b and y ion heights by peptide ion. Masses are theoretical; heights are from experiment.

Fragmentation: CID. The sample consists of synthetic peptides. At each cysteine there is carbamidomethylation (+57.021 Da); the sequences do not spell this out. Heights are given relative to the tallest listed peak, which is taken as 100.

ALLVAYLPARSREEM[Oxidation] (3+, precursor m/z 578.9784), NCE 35
166.053 1 y1
185.128 11 b2
295.096 1 y2
298.213 21 b3
334.139 1 y5++
397.281 16 b4
412.190 1 y6++
424.138 1 y3
447.709 1 y7++
468.318 13 b5
496.235 9 y8++
552.777 12 y9++
631.381 3 b6
634.309 51 y10++
656.398 1 b12++
667.272 1 y5
669.827 93 y11++
719.361 94 y12++
744.465 3 b7
775.903 100 y13++
785.441 1 b14++
832.445 1 y14++
841.518 1 b8
894.410 1 y7
912.555 1 b9
991.463 1 y8

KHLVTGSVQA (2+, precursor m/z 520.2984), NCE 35
218.114 7 y2
266.161 3 b2
290.184 1 b5++
317.182 3 y3
318.695 1 b6++
362.211 2 b7++
379.245 7 b3
404.214 2 y4
411.745 6 b8++
456.251 1 y9++
461.235 8 y5
475.775 100 b9++
478.314 19 b4
562.283 15 y6
579.361 7 b5
636.383 2 b6
661.352 8 y7
723.415 6 b7
774.436 4 y8
822.483 23 b8
911.495 1 y9
950.542 1 b9

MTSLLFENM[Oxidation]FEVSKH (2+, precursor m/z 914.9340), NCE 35
284.172 10 y2
320.127 2 b3
371.204 20 y3
433.212 7 b4
447.213 1 y7++
470.272 23 y4
504.234 2 y8++
546.296 10 b5
599.315 17 y5
642.290 5 y10++
693.364 7 b6
698.832 21 y11++
746.383 18 y6
755.374 15 y12++
798.890 56 y13++
822.407 8 b7
837.399 10 b14++
849.414 20 y14++
893.419 29 y7
936.450 6 b8
1007.461 43 y8
1083.485 6 b9
1136.504 57 y9
1230.553 10 b10
1283.573 100 y10
1359.596 12 b11
1396.657 24 y11
1458.664 18 b12
1509.741 2 y12
1545.696 4 b13
1596.773 2 y13
1673.791 11 b14

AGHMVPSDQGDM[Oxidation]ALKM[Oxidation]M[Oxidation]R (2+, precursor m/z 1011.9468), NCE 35
322.154 1 y2
397.165 2 b4
462.206 1 b9++
469.190 2 y3
496.234 8 b5
548.230 1 b11++
550.748 1 y9++
593.286 1 b6
597.285 1 y4
621.748 1 b12++
657.266 1 b13++
672.291 1 y11++
680.318 1 b7
710.369 2 y5
764.334 1 y13++
781.406 1 y6
795.345 5 b8
813.868 1 y14++
879.388 2 y15++
923.404 1 b9
924.891 1 b17++
928.441 2 y7
947.918 27 y16++
976.428 2 y17++
980.425 100 b10
1043.468 1 y8
1095.452 4 b11
1100.490 1 y9
1228.548 3 y10
1242.488 1 b12
1313.525 1 b13
1343.575 1 y11
1426.609 2 b14
1430.607 1 y12
1527.660 8 y13
1554.704 1 b15
1626.728 1 y14
1757.769 1 y15
1848.775 1 b17

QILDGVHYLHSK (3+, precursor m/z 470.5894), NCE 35
147.113 1 y1
186.106 1 y3++
234.145 6 y2
242.150 3 b2
242.648 3 y4++
324.179 1 y5++
355.234 1 b3
371.204 4 y3
382.208 1 b7++
392.709 35 y6++
442.243 6 y7++
470.754 8 y8++
484.288 6 y4
520.282 3 b9++
584.809 100 y10++
588.812 3 b10++
626.351 1 b6
632.328 18 b11++
641.351 2 y11++
647.351 19 y5
763.410 1 b7
784.410 3 y6
883.478 1 y7
926.473 1 b8
940.500 1 y8
1039.557 1 b9

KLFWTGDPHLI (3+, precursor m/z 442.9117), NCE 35
132.102 2 y1
195.131 1 b3++
240.152 12 y4++
242.186 13 b2
245.186 4 y2
288.171 6 b4++
297.666 5 y5++
326.177 29 y6++
338.694 45 b5++
367.205 9 b6++
376.701 16 y7++
382.245 3 y3
389.255 23 b3
469.740 12 y8++
473.245 1 b8++
479.298 100 y4
541.775 4 b9++
543.274 14 y9++
575.334 18 b4
594.325 22 y5
598.317 19 b10++
651.346 70 y6
676.382 18 b5
733.403 3 b6
752.394 5 y7
848.430 3 b7
938.473 1 y8

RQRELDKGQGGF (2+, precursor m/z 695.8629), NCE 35
223.108 1 y2
280.129 1 y3
285.167 1 b2
399.714 13 b6++
408.188 1 y4
411.211 1 y8++
441.268 7 b3
463.762 7 b7++
465.209 6 y5
492.273 1 b8++
556.302 5 b9++
584.813 6 b10++
593.304 100 y6
613.323 4 b11++
617.812 4 y11++
683.395 3 b5
708.331 1 y7
798.422 47 b6
821.415 6 y8
926.517 1 b7
950.458 2 y9
983.538 1 b8
1106.559 1 y10
1234.617 1 y11

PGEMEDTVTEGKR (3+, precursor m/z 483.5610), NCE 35
152.111 1 y2++
155.081 5 b2
175.119 8 y1
180.621 2 y3++
245.143 2 y4++
284.124 12 b3
295.666 18 y5++
303.214 2 y2
345.201 8 y6++
360.235 26 y3
395.725 22 y7++
415.165 8 b4
453.238 11 y8++
489.278 12 y4
517.759 10 y9++
544.207 8 b5
583.280 29 y10++
590.326 85 y5
637.782 2 b12++
647.801 21 y11++
659.234 27 b6
676.312 100 y12++
689.394 10 y6
760.282 17 b7
790.442 3 y7
859.350 5 b8
905.469 3 y8
960.398 1 b9
1034.511 1 y9
1146.462 1 b11
1165.552 1 y10

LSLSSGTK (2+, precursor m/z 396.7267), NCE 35
147.113 1 y1
201.123 39 b2
240.127 1 y5++
248.160 1 y2
305.182 2 y3
314.207 1 b3
340.185 1 y7++
392.214 2 y4
479.246 28 y5
488.271 1 b5
592.330 100 y6
646.341 1 b7
679.362 30 y7

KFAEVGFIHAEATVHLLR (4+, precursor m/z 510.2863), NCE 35
174.108 1 b3++
175.119 5 y1
180.120 1 y4+++
201.147 8 y3++
213.143 1 y5+++
269.677 20 y4++
270.505 1 y7+++
276.171 3 b2
288.163 10 b5++
288.203 10 y2
313.519 1 y8+++
319.211 3 y5++
337.198 1 y9+++
347.208 2 b3
367.534 2 b10+++
369.735 3 y6++
382.884 38 y10+++
390.208 1 b7++
401.287 28 y3
405.253 14 y7++
420.579 9 y11+++
434.228 2 b12+++
467.910 3 b13+++
469.602 13 y12+++
469.775 13 y8++
476.250 9 b4
488.609 21 y13+++
500.933 10 b14+++
505.293 1 y9++
515.279 4 b9++
521.632 14 y14+++
538.346 21 y4
546.619 13 b15+++
550.798 5 b10++
564.646 13 y15+++
573.823 35 y10++
584.314 3 b16+++
615.319 6 b11++
630.365 13 y11++
632.340 6 b6
637.414 100 y5
650.838 14 b12++
701.362 8 b13++
703.899 10 y12++
732.410 58 y13++
738.462 4 y6
750.896 8 b14++
779.409 10 b7
781.944 40 y14++
809.499 5 y7
819.425 2 b15++
846.465 37 y15++
881.984 10 y16++
892.493 11 b8
932.509 1 b17++
938.542 4 y8
955.518 1 y17++
1009.579 4 y9
1029.552 1 b9
1100.589 1 b10
1146.638 1 y10
1229.631 1 b11

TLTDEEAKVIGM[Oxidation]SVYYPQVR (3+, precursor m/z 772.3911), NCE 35
250.153 3 y4++
274.187 18 y2
316.187 5 b3
402.246 1 y3
413.216 4 y6++
431.214 5 b4
462.751 3 y7++
494.253 8 b9++
499.299 26 y4
506.267 4 y8++
560.256 7 b5
579.306 4 b11++
579.784 4 y9++
652.824 9 b12++
662.362 24 y5
664.837 14 y11++
689.299 8 b6
696.340 13 b13++
714.371 10 y12++
745.874 42 b14++
760.336 20 b7
813.937 10 y14++
825.425 100 y6
827.406 24 b15++
878.459 4 y15++
888.431 5 b8
908.937 22 b16++
924.494 3 y7
987.499 9 b9
1000.493 5 y17++
1011.526 5 y8
1021.493 3 b18++
1100.583 12 b10
1157.605 2 b11
1158.561 2 y9
1215.583 3 y10
1304.640 1 b12
1391.672 1 b13
1490.741 1 b14
1626.867 1 y14
1653.804 1 b15